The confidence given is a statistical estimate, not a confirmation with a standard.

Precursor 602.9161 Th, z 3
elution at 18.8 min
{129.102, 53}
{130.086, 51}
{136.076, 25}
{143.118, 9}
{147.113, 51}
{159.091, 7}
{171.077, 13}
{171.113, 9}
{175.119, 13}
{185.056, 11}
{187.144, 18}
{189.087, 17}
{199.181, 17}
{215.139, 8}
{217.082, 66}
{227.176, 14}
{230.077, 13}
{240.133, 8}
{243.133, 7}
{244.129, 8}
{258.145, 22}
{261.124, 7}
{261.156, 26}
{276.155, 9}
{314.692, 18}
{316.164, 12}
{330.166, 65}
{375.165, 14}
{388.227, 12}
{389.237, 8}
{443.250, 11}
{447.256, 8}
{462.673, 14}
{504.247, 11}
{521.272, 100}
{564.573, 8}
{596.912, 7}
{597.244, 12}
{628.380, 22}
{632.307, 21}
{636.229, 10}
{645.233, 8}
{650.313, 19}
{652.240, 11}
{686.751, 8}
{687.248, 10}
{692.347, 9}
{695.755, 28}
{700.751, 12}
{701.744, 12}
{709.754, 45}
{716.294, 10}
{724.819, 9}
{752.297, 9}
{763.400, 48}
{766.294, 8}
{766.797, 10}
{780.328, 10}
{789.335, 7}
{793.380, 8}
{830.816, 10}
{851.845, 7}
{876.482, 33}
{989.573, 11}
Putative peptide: DNENVVNEYSSELEK with a calcium ion in place of two protons (+37.947 Da) (unlocalised)
Probability correct: 0.40
Runners-up: none close
Assignments:
m/z 129.102: y1-H2O
m/z 130.086: y1-NH3
m/z 136.076: immonium Y
m/z 147.113: y1
m/z 230.077: b2
m/z 258.145: y2-H2O
m/z 276.155: y2
m/z 330.166: SEL internal
m/z 389.237: y3
m/z 564.573: y14+++
m/z 596.912: prec-H2O+++
m/z 597.244: prec-NH3+++
m/z 692.347: y6
m/z 716.294: y12-NH3++
m/z 724.819: y12++
m/z 780.328: y13-H2O++
m/z 789.335: y13++

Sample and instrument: The sample analysed here came from Homo sapiens. Sample details: material: cerebral thrombus; clinical group: acute ischemic stroke with large vessel occlusion; treatment: mechanical thrombectomy; extract: gel portion 130-40 kDa, in-gel tryptic digest. Digest: trypsin. The instrument was Q Exactive, and the fragmentation method was HCD.